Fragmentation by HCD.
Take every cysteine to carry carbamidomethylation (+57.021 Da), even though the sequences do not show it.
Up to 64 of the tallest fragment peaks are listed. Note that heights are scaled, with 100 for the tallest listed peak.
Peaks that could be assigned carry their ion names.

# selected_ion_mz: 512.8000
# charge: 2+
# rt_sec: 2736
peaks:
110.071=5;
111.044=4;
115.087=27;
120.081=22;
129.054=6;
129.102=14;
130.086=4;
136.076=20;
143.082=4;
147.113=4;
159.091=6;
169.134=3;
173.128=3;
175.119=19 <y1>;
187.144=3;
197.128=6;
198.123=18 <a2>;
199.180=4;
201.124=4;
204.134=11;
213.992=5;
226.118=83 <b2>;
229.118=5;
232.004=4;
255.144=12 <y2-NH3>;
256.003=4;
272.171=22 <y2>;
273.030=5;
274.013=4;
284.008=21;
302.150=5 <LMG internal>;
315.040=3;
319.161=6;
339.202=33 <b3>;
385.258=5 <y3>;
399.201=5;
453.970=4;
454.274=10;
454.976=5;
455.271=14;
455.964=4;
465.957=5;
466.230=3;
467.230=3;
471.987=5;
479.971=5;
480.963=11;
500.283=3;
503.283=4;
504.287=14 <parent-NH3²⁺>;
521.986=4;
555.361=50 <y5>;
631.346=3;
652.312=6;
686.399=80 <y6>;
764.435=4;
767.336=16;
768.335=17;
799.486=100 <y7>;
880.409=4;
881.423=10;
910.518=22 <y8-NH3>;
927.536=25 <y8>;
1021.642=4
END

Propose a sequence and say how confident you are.
PQLMGIIPR
Posterior probability: 99%